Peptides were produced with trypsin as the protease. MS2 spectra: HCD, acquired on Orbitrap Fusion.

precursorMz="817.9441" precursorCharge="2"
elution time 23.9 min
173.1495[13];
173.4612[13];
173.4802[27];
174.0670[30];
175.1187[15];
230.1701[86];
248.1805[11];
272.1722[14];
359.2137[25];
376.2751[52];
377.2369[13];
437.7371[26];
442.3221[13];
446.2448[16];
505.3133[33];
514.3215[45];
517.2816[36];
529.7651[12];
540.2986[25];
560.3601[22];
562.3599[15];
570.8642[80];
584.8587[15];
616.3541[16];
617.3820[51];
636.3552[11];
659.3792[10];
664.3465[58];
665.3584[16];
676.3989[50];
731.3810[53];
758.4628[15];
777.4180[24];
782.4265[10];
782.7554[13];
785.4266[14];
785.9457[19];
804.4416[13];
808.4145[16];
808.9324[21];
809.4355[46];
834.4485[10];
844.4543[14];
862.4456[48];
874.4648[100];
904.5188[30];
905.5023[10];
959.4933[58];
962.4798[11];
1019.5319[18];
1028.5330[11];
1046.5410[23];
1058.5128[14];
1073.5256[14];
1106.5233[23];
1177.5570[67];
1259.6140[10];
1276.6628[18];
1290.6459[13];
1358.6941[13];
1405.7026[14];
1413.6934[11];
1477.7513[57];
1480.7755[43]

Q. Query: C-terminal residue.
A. Lysine, written K.

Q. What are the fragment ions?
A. 376.2751 is y1 | 562.3599 is y2 | 676.3989 is y3 | 904.5188 is y5 | 1019.5319 is y6 | 1276.6628 is y9 | 359.2137 is b1 | 517.2816 is b3 | 616.3541 is b4 | 731.3810 is b5 | 844.4543 is b6 | 959.4933 is b7 | 1073.5256 is b8 | 1259.6140 is b9 | 659.3792 is y3-NH3 | 808.9324 is parent-H2O(2+) | 809.4355 is parent-NH3(2+) | 230.1701 is intact tag

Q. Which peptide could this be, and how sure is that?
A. (+229.16)-ETGVDLDNWK(+229.16)
How sure: high, 99%

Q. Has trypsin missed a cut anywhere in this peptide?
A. No, none.

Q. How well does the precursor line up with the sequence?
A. The calculated m/z comes out at 817.9431, for an error of +1.2 ppm.

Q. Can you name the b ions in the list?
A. b1, b3, b4, b5, b6, b7, b8 and b9.